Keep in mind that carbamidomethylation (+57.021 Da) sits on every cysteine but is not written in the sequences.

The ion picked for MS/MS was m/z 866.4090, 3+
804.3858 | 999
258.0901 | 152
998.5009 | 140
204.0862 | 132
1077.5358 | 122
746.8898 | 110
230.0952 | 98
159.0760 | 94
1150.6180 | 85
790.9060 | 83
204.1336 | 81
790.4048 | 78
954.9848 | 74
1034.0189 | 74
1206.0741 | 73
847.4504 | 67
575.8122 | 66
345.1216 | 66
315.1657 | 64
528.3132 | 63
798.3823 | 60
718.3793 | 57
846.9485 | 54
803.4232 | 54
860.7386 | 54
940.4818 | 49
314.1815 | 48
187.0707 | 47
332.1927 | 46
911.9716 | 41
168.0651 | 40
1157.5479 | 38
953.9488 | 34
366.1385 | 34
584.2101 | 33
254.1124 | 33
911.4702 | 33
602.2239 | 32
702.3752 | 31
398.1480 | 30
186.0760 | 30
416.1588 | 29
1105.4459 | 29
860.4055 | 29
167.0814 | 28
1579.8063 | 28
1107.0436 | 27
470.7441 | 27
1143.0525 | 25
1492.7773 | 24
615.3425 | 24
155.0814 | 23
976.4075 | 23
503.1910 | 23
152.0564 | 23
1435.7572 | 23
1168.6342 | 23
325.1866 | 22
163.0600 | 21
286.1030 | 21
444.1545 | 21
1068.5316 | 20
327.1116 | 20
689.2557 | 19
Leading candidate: DAPCSASSELSGPSTPLHTSSPVQGK
Est. probability: 0.99
Alternatives: n/a
Mods: only the fixed ones | Monoisotopic mass: 2596.2075 Da | Precursor error: -0.9 ppm | Precursor neutral mass: 2596.205 Da
Identified fragments: 155.08 = int GP | 159.08 = a_2 | 187.07 = b_2 | 204.13 = y_2 | 230.10 = int PC-CO | 258.09 = int PC | 314.18 = y_3-H2O | 315.17 = y_3-NH3 | 325.19 = int PVQ | 327.11 = int PCS-H2O | 332.19 = y_3 | 345.12 = int PCS | 416.16 = a_4 | 444.15 = b_4 | 470.74 = y_9++ | 503.19 = int PCSAS | 528.31 = y_5 | 575.81 = y_11++ | 584.21 = b_6-H2O | 602.22 = b_6 | 615.34 = y_6 | 689.26 = b_7 | 702.38 = y_7 | 718.38 = y_14++ | 746.89 = y_15++ | 790.40 = y_16++ | 790.91 = y_16++ M+1 | 803.42 = y_8 | 804.39 = y_24+++ | 846.95 = y_17++ | 847.45 = y_17++ M+1 | 860.41 = p-H2O+++ | 860.74 = p-NH3+++ | 911.47 = y_18++ | 911.97 = y_18++ M+1 | 940.48 = y_9 | 954.98 = y_19++ | 998.50 = y_20++ | 1034.02 = y_21++ | 1068.53 = y_22-H2O++ | 1077.54 = y_22++ | 1105.45 = b_11 | 1150.62 = y_11 | 1157.55 = y_23++ | 1206.07 = y_24++ | 1435.76 = y_14 | 1492.78 = y_15 | 1579.81 = y_16

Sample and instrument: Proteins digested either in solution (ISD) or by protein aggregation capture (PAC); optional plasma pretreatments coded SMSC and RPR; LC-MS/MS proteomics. Proteolysis was carried out with trypsin. Fragmented using HCD.